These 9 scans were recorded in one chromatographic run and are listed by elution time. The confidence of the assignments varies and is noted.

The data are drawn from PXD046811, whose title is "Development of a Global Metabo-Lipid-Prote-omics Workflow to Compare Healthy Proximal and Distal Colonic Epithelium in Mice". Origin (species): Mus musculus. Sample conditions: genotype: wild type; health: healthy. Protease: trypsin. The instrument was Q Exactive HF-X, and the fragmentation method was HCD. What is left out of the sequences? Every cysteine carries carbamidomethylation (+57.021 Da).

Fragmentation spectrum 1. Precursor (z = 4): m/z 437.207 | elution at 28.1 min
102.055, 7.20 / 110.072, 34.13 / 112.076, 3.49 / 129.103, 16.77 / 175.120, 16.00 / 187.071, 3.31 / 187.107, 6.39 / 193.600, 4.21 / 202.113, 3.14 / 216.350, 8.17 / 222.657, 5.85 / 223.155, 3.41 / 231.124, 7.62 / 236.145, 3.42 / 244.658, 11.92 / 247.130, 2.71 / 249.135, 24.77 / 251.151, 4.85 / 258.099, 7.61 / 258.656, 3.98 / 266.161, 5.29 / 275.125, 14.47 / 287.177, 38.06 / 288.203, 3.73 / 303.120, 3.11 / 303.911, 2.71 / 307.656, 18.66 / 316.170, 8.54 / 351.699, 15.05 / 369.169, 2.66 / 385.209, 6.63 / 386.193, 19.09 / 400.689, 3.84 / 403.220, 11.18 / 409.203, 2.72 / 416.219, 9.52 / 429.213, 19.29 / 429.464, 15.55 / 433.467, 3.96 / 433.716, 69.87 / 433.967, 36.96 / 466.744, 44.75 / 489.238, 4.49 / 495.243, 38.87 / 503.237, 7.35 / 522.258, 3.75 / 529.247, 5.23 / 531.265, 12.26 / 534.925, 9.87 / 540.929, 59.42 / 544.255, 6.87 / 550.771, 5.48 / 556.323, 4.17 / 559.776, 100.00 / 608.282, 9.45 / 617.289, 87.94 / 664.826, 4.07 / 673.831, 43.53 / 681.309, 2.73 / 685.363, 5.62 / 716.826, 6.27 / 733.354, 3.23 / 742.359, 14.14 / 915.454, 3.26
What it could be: not identified

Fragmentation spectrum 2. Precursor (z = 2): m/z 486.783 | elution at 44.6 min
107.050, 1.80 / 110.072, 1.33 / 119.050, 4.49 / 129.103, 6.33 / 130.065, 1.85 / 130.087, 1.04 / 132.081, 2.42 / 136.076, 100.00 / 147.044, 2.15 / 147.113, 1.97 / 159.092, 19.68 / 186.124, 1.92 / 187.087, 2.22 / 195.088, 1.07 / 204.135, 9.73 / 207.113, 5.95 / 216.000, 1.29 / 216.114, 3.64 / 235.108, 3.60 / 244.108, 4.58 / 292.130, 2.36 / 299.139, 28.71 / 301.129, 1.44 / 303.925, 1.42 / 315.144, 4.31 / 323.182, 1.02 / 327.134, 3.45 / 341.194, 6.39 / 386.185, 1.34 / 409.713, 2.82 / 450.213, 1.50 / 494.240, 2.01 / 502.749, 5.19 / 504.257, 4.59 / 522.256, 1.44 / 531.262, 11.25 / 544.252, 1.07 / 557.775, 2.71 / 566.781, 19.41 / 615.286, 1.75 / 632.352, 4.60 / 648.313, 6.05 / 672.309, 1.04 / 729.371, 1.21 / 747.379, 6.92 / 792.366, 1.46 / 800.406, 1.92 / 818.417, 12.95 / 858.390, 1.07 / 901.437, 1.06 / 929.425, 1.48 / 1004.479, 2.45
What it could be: no confident match
Several fragments fit a peptide of similar m/z: YYAGWADKYHGK, charge 3, m/z 486.90; its peaks: 147.11 -> y1; 204.14 -> y2; 327.13 -> b2; 341.19 -> y3; 504.26 -> y4; 632.35 -> y5; 747.38 -> y6; 818.42 -> y7

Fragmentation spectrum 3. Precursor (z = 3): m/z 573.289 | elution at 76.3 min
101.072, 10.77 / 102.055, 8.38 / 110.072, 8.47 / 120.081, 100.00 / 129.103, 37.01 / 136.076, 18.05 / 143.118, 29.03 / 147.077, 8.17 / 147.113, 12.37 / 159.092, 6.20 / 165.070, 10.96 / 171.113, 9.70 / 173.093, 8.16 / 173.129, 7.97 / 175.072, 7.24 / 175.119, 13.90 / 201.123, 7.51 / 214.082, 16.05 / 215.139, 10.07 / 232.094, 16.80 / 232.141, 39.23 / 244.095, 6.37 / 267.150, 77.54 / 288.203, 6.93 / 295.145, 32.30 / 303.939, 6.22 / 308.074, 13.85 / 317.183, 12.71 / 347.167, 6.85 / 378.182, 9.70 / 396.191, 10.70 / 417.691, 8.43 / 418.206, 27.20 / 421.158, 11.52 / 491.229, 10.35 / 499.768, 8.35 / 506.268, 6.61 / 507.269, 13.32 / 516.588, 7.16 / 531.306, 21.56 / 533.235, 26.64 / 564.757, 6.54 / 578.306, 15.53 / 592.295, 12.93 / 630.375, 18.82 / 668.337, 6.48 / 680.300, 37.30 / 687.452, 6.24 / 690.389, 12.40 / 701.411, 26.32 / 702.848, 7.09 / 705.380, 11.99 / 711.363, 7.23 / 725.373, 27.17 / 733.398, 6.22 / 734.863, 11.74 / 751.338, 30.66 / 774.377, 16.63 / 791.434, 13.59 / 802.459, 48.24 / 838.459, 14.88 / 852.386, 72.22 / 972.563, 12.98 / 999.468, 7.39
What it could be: no reliable match
Several fragments fit a peptide of similar m/z: SSGLTAVWVAR, charge 2, m/z 573.82; its peaks: 175.07 -> b2; 175.12 -> y1; 232.09 -> b3; 531.31 -> y4; 630.38 -> y5; 701.41 -> y6; 802.46 -> y7; 972.56 -> y9

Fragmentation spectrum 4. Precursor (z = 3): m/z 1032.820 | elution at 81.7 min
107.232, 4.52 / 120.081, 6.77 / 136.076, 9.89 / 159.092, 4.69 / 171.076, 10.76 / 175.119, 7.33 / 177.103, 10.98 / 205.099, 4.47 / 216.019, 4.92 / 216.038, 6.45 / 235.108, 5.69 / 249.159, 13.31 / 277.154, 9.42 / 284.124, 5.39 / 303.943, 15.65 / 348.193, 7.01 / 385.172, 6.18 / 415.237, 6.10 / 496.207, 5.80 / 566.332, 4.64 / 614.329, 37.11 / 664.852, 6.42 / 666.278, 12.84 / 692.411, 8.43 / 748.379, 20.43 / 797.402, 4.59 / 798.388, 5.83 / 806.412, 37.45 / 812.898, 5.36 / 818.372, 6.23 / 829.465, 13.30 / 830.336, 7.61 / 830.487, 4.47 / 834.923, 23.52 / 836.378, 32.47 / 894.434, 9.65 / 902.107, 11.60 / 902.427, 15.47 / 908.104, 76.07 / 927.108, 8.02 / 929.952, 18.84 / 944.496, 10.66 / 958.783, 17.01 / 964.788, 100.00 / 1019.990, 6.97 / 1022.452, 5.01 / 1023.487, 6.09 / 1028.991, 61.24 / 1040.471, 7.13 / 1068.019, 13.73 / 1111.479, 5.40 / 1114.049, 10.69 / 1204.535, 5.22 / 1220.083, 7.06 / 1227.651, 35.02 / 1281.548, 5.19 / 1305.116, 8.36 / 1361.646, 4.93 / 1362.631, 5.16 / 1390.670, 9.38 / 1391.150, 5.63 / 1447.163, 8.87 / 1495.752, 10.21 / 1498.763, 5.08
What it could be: none found

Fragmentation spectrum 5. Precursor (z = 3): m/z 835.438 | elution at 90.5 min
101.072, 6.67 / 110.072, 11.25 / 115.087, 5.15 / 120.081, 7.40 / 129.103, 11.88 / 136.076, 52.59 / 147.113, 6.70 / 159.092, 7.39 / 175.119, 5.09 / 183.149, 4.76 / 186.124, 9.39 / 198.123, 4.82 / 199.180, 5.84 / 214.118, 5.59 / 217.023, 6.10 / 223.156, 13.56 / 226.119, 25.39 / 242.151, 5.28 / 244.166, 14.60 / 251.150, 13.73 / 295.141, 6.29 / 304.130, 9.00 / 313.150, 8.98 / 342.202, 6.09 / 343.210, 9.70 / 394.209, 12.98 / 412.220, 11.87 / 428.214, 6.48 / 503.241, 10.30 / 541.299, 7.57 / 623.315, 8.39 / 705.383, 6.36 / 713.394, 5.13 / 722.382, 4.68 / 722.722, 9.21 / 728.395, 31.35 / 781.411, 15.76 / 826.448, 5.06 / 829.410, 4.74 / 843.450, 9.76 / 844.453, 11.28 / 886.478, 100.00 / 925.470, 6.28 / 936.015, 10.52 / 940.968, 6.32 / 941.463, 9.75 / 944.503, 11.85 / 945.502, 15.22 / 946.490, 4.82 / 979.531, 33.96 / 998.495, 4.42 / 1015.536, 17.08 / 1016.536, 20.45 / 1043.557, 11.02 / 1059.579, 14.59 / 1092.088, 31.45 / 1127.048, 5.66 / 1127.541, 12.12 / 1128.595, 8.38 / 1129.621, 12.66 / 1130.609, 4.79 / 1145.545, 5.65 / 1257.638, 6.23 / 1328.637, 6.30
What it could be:
1. ASYPQSVPIPFRGDYIGLQGNPK, 90%
Modifications: none; Calculated mass: 2503.2860 Da; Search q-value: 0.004; Protein match: Unconventional myosin-Ia (Myo1a, O88329); Residues: 859-881
What each peak is: 101.07 -> imm Q; 120.08 -> imm F; 129.10 -> y1-H2O; 136.08 -> imm Y; 147.11 -> y1; 244.17 -> y2; 295.14 -> PQS-H2O internal; 304.13 -> b3-H2O; 313.15 -> PQS internal; 412.22 -> PQSV internal; 713.39 -> y7; 728.40 -> y20 3+; 781.41 -> y14 2+; 886.48 -> y16 2+; 925.47 -> b9-H2O; 936.02 -> y17 2+; 979.53 -> y18 2+; 1043.56 -> y19 2+; 1092.09 -> y20 2+
Looks chimeric with: LLDAQLATGGLICPAR, charge 2, m/z 834.96; its peaks: 175.12 -> y1; 342.20 -> b3; 343.21 -> y3; 503.24 -> y4; 541.30 -> b5; 843.45 -> y8; 944.50 -> y9; 1015.54 -> y10

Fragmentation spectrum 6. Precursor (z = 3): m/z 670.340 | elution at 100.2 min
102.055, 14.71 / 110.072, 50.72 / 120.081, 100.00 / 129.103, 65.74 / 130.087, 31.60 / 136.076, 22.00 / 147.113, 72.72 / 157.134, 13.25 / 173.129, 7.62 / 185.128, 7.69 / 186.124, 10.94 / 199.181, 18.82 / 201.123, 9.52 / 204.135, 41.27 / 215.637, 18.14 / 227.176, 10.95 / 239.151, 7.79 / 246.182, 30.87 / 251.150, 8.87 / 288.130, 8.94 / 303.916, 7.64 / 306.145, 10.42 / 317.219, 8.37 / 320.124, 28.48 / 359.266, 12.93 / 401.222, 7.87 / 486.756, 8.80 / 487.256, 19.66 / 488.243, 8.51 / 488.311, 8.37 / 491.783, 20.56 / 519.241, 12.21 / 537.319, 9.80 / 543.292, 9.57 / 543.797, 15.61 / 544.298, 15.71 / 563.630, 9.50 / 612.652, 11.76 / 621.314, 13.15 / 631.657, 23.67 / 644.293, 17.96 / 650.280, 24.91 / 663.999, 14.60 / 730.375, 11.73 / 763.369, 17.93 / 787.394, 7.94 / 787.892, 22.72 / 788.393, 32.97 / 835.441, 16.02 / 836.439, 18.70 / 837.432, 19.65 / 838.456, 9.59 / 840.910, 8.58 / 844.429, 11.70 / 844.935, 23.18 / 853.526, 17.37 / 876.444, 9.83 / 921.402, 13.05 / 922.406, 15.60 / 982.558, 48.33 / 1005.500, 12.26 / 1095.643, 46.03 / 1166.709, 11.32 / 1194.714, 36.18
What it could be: unknown
Several fragments fit a peptide of similar m/z: VRLEILEELVK, charge 2, m/z 670.91; its peaks: 147.11 -> y1; 246.18 -> y2; 359.27 -> y3; 488.31 -> y4; 982.56 -> b8; 1095.64 -> b9; 1194.71 -> b10

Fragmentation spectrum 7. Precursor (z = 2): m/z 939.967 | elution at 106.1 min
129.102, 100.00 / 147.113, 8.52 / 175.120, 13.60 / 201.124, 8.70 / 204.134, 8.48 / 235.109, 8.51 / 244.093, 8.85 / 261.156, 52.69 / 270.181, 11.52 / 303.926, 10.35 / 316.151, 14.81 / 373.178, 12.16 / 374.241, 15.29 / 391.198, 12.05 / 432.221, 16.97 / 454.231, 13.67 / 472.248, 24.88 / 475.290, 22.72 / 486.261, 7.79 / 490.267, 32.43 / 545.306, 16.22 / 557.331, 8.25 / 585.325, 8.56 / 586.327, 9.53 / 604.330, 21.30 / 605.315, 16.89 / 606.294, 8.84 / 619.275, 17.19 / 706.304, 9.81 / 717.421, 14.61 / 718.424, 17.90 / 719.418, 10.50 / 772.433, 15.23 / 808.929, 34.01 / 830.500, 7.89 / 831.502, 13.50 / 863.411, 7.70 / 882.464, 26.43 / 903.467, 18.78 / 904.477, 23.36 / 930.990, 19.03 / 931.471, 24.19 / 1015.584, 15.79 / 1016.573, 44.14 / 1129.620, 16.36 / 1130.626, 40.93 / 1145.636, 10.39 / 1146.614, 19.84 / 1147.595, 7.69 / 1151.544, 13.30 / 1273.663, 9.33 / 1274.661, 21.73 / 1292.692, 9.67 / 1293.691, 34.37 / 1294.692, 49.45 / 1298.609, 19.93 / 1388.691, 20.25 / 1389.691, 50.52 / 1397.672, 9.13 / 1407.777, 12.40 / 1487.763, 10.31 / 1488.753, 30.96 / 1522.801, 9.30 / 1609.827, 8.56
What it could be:
1. KDFNNSLQEIQENTAK, 45%
2. something else, 55%
What each peak is: 129.10 -> y1-H2O; 147.11 -> y1; 201.12 -> y2-NH3; 391.20 -> b3; 619.28 -> b5; 706.30 -> b6; 1488.75 -> y13
Looks chimeric with: VGLSDLYNGQILETIGGK, charge 2, m/z 939.01; its peaks: 204.13 -> y2; 261.16 -> y3; 270.18 -> b3; 374.24 -> y4; 475.29 -> y5; 585.33 -> b6; 604.33 -> y6; 830.50 -> y8; 1015.58 -> y10; 1129.62 -> y11; 1292.69 -> y12

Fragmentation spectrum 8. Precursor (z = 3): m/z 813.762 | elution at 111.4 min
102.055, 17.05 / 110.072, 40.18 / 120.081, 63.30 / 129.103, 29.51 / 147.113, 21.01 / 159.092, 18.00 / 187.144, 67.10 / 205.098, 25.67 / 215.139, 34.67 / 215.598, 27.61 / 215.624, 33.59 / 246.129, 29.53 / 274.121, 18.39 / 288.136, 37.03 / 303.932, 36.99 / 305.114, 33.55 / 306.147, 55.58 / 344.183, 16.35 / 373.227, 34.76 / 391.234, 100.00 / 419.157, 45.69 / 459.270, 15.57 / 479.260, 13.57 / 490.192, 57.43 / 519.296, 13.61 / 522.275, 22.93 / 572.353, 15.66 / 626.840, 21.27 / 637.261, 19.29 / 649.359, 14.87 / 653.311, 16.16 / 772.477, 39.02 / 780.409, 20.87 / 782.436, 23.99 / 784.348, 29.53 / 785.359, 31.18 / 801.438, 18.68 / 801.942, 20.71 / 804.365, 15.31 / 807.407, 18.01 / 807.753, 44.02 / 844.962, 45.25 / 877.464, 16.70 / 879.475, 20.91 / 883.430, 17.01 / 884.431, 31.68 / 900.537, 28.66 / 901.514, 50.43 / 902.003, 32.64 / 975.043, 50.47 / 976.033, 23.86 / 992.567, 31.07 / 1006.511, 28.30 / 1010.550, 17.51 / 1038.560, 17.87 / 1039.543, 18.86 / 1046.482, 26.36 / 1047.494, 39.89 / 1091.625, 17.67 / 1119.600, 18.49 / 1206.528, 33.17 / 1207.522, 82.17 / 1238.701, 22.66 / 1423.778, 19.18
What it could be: no peptide assigned
Several fragments fit a peptide of similar m/z: FGTICYVMMMPFK, charge 2, m/z 812.87; its peaks: 147.11 -> y1; 205.10 -> b2; 306.15 -> b3; 391.23 -> y3; 522.28 -> y4; 653.31 -> y5; 1046.48 -> y8

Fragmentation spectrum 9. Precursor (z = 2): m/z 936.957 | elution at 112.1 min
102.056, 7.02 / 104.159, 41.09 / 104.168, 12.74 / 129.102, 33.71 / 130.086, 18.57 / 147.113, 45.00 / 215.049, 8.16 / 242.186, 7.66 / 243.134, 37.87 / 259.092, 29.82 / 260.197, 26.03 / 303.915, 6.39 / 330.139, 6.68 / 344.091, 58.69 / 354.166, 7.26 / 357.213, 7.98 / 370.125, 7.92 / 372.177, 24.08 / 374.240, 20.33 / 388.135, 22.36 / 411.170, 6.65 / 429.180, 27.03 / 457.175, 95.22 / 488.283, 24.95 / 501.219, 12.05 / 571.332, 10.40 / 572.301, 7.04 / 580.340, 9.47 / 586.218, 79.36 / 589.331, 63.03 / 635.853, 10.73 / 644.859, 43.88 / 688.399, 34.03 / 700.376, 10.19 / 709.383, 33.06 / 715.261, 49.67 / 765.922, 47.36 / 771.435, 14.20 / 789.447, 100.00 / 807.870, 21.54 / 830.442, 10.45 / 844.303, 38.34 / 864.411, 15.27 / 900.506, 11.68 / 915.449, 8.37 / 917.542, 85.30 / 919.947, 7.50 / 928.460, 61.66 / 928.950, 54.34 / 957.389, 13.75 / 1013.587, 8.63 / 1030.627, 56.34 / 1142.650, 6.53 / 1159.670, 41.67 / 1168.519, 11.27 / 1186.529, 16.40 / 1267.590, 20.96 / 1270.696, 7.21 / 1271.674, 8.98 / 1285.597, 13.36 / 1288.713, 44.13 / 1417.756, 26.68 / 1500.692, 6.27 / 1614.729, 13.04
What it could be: unassigned